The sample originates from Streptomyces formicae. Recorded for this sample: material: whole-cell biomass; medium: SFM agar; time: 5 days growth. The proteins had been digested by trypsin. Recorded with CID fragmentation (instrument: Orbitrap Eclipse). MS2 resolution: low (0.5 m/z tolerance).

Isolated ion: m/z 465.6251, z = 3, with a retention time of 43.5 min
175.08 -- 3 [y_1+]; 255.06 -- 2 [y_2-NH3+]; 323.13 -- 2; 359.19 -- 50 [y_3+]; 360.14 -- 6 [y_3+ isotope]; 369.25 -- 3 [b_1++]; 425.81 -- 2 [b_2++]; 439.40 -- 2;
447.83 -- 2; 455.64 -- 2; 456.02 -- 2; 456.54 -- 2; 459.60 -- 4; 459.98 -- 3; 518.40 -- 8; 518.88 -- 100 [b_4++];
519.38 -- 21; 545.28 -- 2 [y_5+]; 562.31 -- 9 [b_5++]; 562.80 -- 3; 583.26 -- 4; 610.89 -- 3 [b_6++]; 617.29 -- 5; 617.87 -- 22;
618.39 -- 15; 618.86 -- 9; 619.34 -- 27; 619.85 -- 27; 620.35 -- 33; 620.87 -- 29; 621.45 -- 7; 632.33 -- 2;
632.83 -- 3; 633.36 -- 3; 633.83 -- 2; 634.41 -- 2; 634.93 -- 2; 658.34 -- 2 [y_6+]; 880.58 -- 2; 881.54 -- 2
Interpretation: (+304.21)-K(+304.21)LADSPR (secure)
Chemical formula: C49[13C]14H109N13[15N]4O17; Theoretical neutral mass: 1393.8538 Da; Precursor mass error: -0.3 ppm; Share of listed intensity explained: 43%; Cleavages seen: 5 of 6; Neutral mass: 1393.853 Da